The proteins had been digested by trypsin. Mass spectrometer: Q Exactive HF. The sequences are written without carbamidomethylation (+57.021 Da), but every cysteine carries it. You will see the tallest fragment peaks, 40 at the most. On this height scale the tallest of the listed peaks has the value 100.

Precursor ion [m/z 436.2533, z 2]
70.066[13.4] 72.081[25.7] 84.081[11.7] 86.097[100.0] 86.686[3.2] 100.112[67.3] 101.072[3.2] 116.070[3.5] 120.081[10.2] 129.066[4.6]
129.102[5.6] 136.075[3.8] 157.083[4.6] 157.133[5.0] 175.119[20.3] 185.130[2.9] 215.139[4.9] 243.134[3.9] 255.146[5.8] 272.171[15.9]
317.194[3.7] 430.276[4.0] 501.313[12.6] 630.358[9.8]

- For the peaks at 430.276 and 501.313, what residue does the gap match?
  Gap of 71.037 observed, consistent with residue mass 71.037 for alanine (A).

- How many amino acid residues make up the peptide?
  9 residues long.

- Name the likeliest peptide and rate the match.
  GALEALAAR
Confidence in the match: near certain, 99%
Next best: none

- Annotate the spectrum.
  175.119	y_1
317.194	y_3
430.276	y_4
501.313	y_5
630.358	y_6
129.066	b_2
101.072	a_2
157.133	internal-AL-CO
185.130	internal-AL
215.139	internal-LE-CO
243.134	internal-LE
86.097	imm. L/I

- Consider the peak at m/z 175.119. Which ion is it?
  You are looking at y_1 at m/z 175.119, which corresponds to the last residue (R), charge 1+.

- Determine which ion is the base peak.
  m/z 86.097: imm. L/I, the immonium ion of leucine or isoleucine.

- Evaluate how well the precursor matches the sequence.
  We calculate m/z 436.2534, so the error is -0.3 ppm.

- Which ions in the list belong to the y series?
  y1, y3, y4, y5 and y6.